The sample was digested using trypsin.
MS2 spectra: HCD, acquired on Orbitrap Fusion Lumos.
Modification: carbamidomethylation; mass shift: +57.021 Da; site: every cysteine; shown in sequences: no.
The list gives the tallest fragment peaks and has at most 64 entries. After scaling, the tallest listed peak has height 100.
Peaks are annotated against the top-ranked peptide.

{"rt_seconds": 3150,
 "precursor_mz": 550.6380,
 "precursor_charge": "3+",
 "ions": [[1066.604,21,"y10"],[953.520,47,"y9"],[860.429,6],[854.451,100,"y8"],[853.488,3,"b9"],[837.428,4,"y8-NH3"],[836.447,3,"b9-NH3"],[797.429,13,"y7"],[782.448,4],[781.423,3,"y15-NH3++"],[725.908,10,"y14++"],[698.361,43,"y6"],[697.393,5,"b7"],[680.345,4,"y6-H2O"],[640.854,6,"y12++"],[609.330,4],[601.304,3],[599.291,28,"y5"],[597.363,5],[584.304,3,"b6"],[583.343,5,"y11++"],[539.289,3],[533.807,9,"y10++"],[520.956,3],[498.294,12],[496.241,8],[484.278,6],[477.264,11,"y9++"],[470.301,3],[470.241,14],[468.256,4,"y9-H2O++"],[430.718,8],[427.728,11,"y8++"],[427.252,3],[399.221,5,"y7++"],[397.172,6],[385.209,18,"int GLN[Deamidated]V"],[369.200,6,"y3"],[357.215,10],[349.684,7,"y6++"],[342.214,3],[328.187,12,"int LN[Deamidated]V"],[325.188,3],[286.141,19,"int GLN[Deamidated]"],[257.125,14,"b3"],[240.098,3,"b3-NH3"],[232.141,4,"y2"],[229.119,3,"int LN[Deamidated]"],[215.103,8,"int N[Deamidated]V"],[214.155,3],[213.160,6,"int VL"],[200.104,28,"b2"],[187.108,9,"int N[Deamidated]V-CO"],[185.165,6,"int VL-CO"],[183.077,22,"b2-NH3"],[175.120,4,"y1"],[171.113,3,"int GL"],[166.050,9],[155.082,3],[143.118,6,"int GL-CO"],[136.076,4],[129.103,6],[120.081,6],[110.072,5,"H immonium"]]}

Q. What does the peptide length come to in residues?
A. Length: 16 residues.

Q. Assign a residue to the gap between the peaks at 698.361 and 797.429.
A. Subtraction gives 99.068, which matches the residue mass of valine (V) (99.068).

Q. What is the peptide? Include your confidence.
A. AQGLN[Deamidated]VLVGVVETHGR (0.99)

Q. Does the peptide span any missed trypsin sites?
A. There are none.

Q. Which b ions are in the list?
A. b2, b3, b6, b7 and b9.

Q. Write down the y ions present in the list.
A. y1, y2, y3, y5, y6, y7, y8, y9, y10, y11, y12 and y14.